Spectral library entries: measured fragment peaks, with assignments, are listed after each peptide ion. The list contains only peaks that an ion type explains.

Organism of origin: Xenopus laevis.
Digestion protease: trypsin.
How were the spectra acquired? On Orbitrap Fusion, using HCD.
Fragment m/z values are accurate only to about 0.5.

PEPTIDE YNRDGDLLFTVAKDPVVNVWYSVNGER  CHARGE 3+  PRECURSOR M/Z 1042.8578
175.12 / 22 = y1; 747.13 / 24 = b13 2+; 804.91 / 100 = b14 2+; 824.37 / 31 = y7; 834.32 / 36 = b7
881.65 / 22 = y15 2+; 952.43 / 38 = b17 2+; 1010.33 / 47 = y8; 1094.45 / 33 = b9; 1109.28 / 31 = y9
1151.75 / 26 = b20 2+; 1223.53 / 54 = y10; 1224.58 / 52 = y10 M+1; 1294.50 / 46 = b11; 1322.65 / 26 = y11
1347.42 / 25 = y24 2+; 1365.53 / 23 = b12; 1374.98 / 26 = b24-H2O 2+ or b24-NH3 2+; 1518.61 / 58 = y13; 1519.69 / 61 = y13 M+1
Reliability: 99%

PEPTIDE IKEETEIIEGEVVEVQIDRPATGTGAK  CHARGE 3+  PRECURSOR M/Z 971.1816
129.10 / 100 = y1-H2O; 147.13 / 13 = y1; 242.18 / 24 = b2; 353.20 / 13 = b3-H2O; 371.14 / 24 = b3
657.32 / 21 = y13 2+; 702.25 / 12 = y8 or a6; 730.24 / 14 = b6; 843.32 / 24 = b7; 858.39 / 19 = y9
859.43 / 12 = y9 M+1; 914.10 / 42 = y18 2+; 933.63 / 66 = y26 3+; 978.57 / 53 = y19 2+; 1035.14 / 90 = y20 2+
1086.50 / 18 = y11; 1091.94 / 61 = y21 2+; 1156.44 / 63 = y22 2+; 1206.65 / 38 = y23 2+; 1271.33 / 34 = y24 2+
1313.54 / 16 = y13; 1314.54 / 13 = y13 M+1; 1335.69 / 84 = y25 2+
Reliability: 99%

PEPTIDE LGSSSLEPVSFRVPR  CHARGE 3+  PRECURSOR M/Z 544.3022
171.07 / 23 = b2; 257.94 / 16 = b3; 272.13 / 11 = y2; 479.30 / 63 = y8 2+ or b10 2+; 600.11 / 24 = y10 2+
643.85 / 54 = y11 2+; 687.45 / 47 = y12 2+; 731.00 / 48 = y13 2+; 744.28 / 14 = y6-NH3; 750.42 / 14 = y14-H2O 2+
759.40 / 100 = y14 2+; 957.45 / 10 = y8 or b10
Reliability: 99%